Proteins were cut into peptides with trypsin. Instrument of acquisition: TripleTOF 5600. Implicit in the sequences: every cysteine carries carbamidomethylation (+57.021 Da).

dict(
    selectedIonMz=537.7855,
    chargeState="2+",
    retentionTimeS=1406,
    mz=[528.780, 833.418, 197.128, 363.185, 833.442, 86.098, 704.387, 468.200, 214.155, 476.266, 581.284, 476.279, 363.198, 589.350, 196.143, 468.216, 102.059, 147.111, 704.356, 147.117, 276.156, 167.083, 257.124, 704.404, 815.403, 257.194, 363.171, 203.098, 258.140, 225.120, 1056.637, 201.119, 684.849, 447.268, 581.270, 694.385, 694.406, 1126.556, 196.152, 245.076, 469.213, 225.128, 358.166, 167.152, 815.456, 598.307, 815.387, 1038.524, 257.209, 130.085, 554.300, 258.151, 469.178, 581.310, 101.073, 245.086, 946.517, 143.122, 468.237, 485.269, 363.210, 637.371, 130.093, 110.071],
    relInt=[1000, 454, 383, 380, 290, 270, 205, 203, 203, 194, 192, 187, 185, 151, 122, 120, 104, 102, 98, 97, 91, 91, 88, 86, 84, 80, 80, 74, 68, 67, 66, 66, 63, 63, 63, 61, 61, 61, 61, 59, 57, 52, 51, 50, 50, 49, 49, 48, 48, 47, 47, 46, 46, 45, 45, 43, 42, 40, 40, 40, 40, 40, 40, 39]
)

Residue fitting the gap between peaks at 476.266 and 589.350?
The peaks are 113.084 apart, matching leucine or isoleucine (L/I) with residue mass 113.084.

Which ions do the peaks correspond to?
528.780 p-H2O 2+
833.418 y7
363.185 y3
86.098 imm L/I
704.387 y6
214.155 a2
476.266 y4
581.284 b5-H2O
589.350 y5
468.216 b4-H2O
147.111 y1
276.156 y2
815.403 y7-H2O
258.140 y2-H2O
225.120 b2-NH3
694.385 b6-H2O
245.076 internal-ED
130.085 y1-NH3
946.517 y8

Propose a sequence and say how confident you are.
QIEDILSEK, probability 0.99

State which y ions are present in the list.
y1, y2, y3, y4, y5, y6, y7 and y8.

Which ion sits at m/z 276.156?
m/z 276.156 is assigned as y2, that is, the last 2 residues (EK), charge 1+.

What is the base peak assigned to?
That peak, m/z 528.780, is p-H2O 2+: the whole peptide after loss of water.

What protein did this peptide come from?
ATP-dependent Clp protease, ATP-binding subunit ClpC (SGL43_07126, A0ABN8VB60), residues 778 to 786.